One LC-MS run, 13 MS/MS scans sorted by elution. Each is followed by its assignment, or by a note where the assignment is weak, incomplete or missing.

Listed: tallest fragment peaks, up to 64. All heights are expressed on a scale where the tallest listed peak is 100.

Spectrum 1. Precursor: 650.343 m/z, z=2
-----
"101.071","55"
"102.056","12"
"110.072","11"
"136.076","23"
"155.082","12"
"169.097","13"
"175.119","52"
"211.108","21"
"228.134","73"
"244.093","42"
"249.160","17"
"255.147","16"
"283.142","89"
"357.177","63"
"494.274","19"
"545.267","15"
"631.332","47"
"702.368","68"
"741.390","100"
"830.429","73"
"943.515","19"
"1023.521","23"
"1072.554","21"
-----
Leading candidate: LNELQAHFATR [0.99]
Intensity explained: 65%
Bonds covered: 7 of 10
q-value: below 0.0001
Fragment annotation: y7 at 830.43, b2 at 228.13, y6 at 702.37, b3 at 357.18, imm(Q) at 101.07, y1 at 175.12, y5 at 631.33, int. NE at 244.09, b2-17 at 211.11, y9 at 1072.55, y8 at 943.52, y4 at 494.27, imm(E) at 102.06, imm(H) at 110.07

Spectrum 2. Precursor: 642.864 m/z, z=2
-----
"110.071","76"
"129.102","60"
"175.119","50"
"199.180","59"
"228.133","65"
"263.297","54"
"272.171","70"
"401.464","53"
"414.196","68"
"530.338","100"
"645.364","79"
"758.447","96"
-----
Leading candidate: LNADIIDKGVAR [0.99]
Intensity explained: 55%
Bonds covered: 6 of 11
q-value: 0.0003
Fragment annotation: y5 at 530.34, y7 at 758.45, y6 at 645.36, b4 at 414.20, b2 at 228.13, y1 at 175.12

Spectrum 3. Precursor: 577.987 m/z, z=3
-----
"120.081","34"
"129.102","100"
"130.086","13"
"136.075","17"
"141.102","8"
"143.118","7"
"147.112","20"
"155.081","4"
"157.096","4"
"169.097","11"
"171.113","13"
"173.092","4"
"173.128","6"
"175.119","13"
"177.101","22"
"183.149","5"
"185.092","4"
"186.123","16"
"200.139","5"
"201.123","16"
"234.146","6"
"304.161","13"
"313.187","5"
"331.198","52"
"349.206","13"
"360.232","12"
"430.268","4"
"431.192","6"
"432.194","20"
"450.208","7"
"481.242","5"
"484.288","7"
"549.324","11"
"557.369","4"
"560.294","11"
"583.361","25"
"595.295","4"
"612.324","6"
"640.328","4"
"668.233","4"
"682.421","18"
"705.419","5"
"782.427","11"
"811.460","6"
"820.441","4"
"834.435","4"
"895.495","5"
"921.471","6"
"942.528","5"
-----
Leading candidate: VRVEVVETDGVTVTTK [0.95]
Intensity explained: 48%
Bonds covered: 9 of 15
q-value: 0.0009
Fragment annotation: y1-18 at 129.10, y3-18 at 331.20, b5 at 583.36, y1 at 147.11, b6 at 682.42, y1-17 at 130.09, y3 at 349.21, y5 at 549.32, b4 at 484.29, b7 at 811.46, y9 at 921.47, y7 at 705.42, b8-17 at 895.50, y8 at 820.44, y4-18 at 430.27

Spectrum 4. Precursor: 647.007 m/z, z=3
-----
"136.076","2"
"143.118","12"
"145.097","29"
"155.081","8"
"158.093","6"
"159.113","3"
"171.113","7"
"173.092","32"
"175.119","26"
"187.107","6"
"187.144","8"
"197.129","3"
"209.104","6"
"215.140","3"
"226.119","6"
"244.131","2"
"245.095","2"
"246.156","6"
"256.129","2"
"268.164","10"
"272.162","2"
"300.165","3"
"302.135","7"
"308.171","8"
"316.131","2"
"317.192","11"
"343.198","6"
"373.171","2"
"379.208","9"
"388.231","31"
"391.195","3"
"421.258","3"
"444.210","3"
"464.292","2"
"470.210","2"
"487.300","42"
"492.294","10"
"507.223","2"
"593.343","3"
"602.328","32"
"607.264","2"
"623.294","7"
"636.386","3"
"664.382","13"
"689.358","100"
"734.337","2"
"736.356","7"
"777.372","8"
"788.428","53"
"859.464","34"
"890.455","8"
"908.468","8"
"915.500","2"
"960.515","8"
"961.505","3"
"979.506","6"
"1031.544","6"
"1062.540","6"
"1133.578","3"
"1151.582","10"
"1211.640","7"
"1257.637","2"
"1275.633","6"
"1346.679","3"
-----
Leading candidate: ATLGIHAPM[+15.9949]ATAVSDVAAAR [0.99]
Intensity explained: 91%
Bonds covered: 15 of 19
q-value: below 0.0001
Fragment annotation: y7 at 689.36, y8 at 788.43, y5 at 487.30, y9 at 859.46, y6 at 602.33, b2 at 173.09, y4 at 388.23, a2 at 145.10, y1 at 175.12, b7 at 664.38, int. LG-28 at 143.12, y3 at 317.19, b3-18 at 268.16, b12 at 1151.58, int. GIHA at 379.21, int. TL-28 at 187.14, b9 at 908.47, y10 at 960.52, b2-18 at 155.08, int. GIH at 308.17, b9-18 at 890.46, int. VSD at 302.14, y13-64 at 1211.64, int. LG at 171.11, int. ATA-18 at 226.12, int. HA at 209.10, y2 at 246.16, y11 at 1031.54, b10 at 979.51, y13 at 1275.63, y1-17 at 158.09, b4 at 343.20, b11-18 at 1062.54, int. VS at 187.11, b6 at 593.34, b12-18 at 1133.58, a7 at 636.39, int. TL at 215.14, y14 at 1346.68, int. TL-18 at 197.13, y3-17 at 300.17, int. VS-28 at 159.11, int. LGIH at 421.26, int. AVSD at 373.17, int. PM[+15.9949] at 245.10, int. ATA at 244.13, y13-18 at 1257.64, int. TLG at 272.16, int. APM[+15.9949] at 316.13

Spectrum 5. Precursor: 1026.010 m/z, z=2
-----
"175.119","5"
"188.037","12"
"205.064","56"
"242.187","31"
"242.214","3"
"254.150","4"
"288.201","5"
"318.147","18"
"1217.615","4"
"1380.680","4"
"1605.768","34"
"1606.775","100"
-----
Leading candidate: GM[+15.9949]LKPEYEEVQSGVAEIR [0.90]
Intensity explained: 55%
Bonds covered: 5 of 17
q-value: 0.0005
Fragment annotation: b2 at 205.06, y14 at 1605.77, int. LK at 242.19, b3 at 318.15, y1 at 175.12, y2 at 288.20, b3-64 at 254.15

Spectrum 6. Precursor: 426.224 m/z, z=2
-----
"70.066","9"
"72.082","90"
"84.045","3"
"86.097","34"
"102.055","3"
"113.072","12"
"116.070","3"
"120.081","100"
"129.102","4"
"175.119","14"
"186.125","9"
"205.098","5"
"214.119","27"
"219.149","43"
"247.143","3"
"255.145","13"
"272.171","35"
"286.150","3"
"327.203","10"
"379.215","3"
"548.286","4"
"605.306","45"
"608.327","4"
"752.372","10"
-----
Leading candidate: VFGFEPR [0.99]
Intensity explained: 78%
Bonds covered: 5 of 6
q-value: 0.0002
Fragment annotation: imm(F) at 120.08, imm(V) at 72.08, y5 at 605.31, a2 at 219.15, y2 at 272.17, y1 at 175.12, y2-17 at 255.15, y6 at 752.37, imm(P) at 70.07, int. FG at 205.10, y4 at 548.29, b3-18 at 286.15, imm(E-18) at 84.05, b2 at 247.14, imm(E) at 102.06

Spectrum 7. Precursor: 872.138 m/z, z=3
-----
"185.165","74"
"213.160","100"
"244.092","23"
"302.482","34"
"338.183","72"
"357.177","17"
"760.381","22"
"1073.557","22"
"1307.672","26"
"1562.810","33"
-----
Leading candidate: IVINETTPLAPGTPHSLILHGDYR [0.90]
Intensity explained: 92%
Bonds covered: 6 of 23
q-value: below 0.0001
Fragment annotation: b2 at 213.16, a2 at 185.17, y2 at 338.18, y14 at 1562.81, y11 at 1307.67, int. NE at 244.09, y6 at 760.38, y9 at 1073.56, int. INE at 357.18

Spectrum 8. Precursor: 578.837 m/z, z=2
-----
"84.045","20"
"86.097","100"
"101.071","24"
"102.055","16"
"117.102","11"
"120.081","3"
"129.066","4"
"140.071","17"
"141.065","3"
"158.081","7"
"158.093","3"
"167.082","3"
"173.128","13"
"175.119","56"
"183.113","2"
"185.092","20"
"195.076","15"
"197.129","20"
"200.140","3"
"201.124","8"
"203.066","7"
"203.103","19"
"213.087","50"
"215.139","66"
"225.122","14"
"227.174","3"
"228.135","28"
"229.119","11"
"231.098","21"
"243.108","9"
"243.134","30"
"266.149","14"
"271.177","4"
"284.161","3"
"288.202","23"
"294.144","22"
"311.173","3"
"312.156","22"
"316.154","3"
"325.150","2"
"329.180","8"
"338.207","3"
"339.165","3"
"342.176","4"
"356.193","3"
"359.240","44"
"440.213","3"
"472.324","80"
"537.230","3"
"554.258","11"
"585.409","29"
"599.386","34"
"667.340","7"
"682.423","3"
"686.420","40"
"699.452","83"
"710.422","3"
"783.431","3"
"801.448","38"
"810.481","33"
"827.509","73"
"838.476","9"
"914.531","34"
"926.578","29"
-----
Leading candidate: ETVQNILALR [0.99]
Intensity explained: 65%
Bonds covered: 8 of 9
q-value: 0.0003
Fragment annotation: imm(L/I) at 86.10, y6 at 699.45, y4 at 472.32, y7 at 827.51, y1 at 175.12, b2-18 at 213.09, y3 at 359.24, y7-17 at 810.48, y8 at 926.58, y5 at 585.41, int. VQ at 228.14, imm(Q) at 101.07, y2 at 288.20, b3-18 at 312.16, b2 at 231.10, imm(E-18) at 84.05, a2 at 203.10, a1 at 102.06, int. TV-28 at 173.13, b5-18 at 554.26, int. QN at 243.11, int. TV at 201.12, int. TVQ at 329.18, b6-18 at 667.34, y2-17 at 271.18, int. VQN at 342.18, int. QNI at 356.19, y6-17 at 682.42, b4-18 at 440.21, y1-17 at 158.09, int. VQ-28 at 200.14, int. TVQ-18 at 311.17, int. IL at 227.17, int. TV-18 at 183.11
Further peaks fit a co-eluting peptide: ELLDSPTLLR, charge 2, m/z 578.83; its peaks: b2 at 243.13, y5 at 599.39, y6 at 686.42, y7 at 801.45, y8 at 914.53

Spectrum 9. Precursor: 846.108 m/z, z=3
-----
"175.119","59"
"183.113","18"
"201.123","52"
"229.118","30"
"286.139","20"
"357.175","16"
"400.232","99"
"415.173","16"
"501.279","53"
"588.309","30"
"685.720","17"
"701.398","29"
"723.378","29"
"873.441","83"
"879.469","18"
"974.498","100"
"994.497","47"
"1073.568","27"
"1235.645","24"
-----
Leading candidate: TQGHSVIGVDLAGVEVTGDLSTPAGR [0.90]
Intensity explained: 96%
Bonds covered: 12 of 25
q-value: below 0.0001
Fragment annotation: y10 at 974.50, y4 at 400.23, y9 at 873.44, y1 at 175.12, y5 at 501.28, int. VT at 201.12, b10 at 994.50, y6 at 588.31, int. DL at 229.12, y7 at 701.40, b7 at 723.38, y11 at 1073.57, b13 at 1235.65, int. GVE at 286.14, b9 at 879.47, int. VT-18 at 183.11, int. DLAG at 357.18

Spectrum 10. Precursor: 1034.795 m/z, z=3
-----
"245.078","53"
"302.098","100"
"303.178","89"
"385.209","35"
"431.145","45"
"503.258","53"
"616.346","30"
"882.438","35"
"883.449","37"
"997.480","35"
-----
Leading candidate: ADDEYEGGPDQLAEKMDQLDEHLAEQR [0.90]
Intensity explained: 93%
Bonds covered: 7 of 26
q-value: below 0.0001
Fragment annotation: b3 at 302.10, y2 at 303.18, y4 at 503.26, int. DE at 245.08, b4 at 431.15, y7 13C at 883.45, y8 at 997.48, y7 at 882.44, y5 at 616.35

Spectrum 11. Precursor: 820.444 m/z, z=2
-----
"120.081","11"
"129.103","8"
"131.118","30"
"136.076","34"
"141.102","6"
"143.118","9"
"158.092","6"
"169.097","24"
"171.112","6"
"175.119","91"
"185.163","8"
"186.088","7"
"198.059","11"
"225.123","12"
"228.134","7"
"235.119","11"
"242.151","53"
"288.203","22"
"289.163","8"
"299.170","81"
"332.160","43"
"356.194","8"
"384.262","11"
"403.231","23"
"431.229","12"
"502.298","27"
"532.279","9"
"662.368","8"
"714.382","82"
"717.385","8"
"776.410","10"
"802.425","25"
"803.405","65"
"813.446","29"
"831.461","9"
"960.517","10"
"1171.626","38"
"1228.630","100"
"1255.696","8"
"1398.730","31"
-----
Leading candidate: IQGIGPNFVPDVLDR [0.99]
Intensity explained: 64%
Bonds covered: 10 of 14
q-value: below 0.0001
Fragment annotation: y11 at 1228.63, y1 at 175.12, y6 at 714.38, b3 at 299.17, b2 at 242.15, y10 at 1171.63, y13 at 1398.73, y7 at 813.45, y4 at 502.30, y3 at 403.23, b2-17 at 225.12, imm(F) at 120.08, y8 at 960.52, int. GI-28 at 143.12, b7-18 at 662.37, int. QGIG at 356.19, int. QG at 186.09, int. GIG at 228.13, int. GI at 171.11, y1-17 at 158.09

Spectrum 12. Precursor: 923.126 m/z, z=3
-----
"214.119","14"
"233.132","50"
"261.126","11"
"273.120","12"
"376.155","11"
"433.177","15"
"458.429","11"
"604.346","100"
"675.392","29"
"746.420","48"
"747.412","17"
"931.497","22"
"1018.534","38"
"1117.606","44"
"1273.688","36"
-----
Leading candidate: M[+15.9949]IDGLETGMM[+15.9949]GLNVGVVSNAAAPFGGVK [0.45]; or M[+15.9949]IDGLETGM[+15.9949]MGLNVGVVSNAAAPFGGVK [0.45]
The doubt is over which residue is modified.
Fragment annotation (top candidate): y6 at 604.35, a2 at 233.13, y8 at 746.42, y12 at 1117.61, y11 at 1018.53, y14 at 1273.69, y7 at 675.39, y10 at 931.50, b4 at 433.18, int. NV at 214.12, int. SNA at 273.12, b2 at 261.13, b3 at 376.16

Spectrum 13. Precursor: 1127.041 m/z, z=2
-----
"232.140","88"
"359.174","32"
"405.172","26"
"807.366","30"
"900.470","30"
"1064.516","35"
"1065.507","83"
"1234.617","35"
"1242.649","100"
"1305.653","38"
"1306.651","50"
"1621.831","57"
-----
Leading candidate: EAGFEVTDVAAVTGVAEM[+15.9949]LDGR [0.90]
Intensity explained: 50%
Bonds covered: 6 of 21
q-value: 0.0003
Fragment annotation: y2 at 232.14, y13 13C at 1306.65, y13 at 1305.65, y10 at 1064.52, y12 at 1234.62, y7 at 807.37, b4 at 405.17

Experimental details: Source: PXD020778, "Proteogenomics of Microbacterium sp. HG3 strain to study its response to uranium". The biological material was derived from Microbacterium sp. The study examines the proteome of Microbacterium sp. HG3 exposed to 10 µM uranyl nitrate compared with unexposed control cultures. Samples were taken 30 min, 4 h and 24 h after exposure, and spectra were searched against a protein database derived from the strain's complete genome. Sample details: strain: HG3. Protease used: trypsin. Data were collected on Q Exactive HF.